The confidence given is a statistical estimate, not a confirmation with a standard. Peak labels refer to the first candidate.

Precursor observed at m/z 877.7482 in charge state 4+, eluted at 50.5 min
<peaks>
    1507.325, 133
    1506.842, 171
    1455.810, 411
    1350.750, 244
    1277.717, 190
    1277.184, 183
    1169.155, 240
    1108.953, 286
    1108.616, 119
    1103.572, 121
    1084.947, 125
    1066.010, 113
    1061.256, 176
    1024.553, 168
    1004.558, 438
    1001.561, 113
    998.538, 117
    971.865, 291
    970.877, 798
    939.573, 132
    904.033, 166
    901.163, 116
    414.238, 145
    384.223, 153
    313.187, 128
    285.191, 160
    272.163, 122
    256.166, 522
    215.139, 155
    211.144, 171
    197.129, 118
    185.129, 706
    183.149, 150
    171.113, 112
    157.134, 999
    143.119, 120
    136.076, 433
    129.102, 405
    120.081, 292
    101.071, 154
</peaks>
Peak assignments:
  101.071 immonium Q
  120.081 immonium F
  129.102 y1-H2O
  143.119 internal GI-CO
  157.134 a2
  171.113 internal GI
  183.149 internal PI-CO
  185.129 b2
  197.129 internal PV
  211.144 internal PI
  215.139 internal IT
  256.166 b3
  272.163 internal GIT
  313.187 internal IAAG
  384.223 b5
  904.033 y16^2
  939.573 y8
  970.877 y26^3
  1004.558 y27^3
  1061.256 y29^3
  1084.947 y30^3
  1108.616 y31^3
  1108.953 y31^3 M+1
  1169.155 y21^2
  1277.184 y23^2
  1350.750 y24^2
  1455.810 y26^2
Interpretation: AIAAGITPIFCIGETKDERLGGILEPVLEIQLK
Confidence: favoured
Also possible: AIAAGITPIFCIGETKDERLGGILEPVLEIQIK [outside chance]
The sequence fits with Ile and with Leu.
Precursor neutral mass: 3506.964 Da

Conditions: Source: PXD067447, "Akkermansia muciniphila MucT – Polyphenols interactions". Sample from Akkermansia muciniphila ATCC BAA-835. Cell pellets lysed by sonication in Tris buffer, proteins reduced, alkylated and trypsin digested; peptides analysed by nanoLC-MS/MS on an nLC1000 with an Orbitrap Exploris 480. The sample: strain: MucT (ATCC BAA-835); material: cells; medium: basal medium; treatment: vehicle control; time: 21 h. The protein sample was treated with trypsin for digestion. Instrument: Orbitrap Exploris 480 (fragmentation by HCD).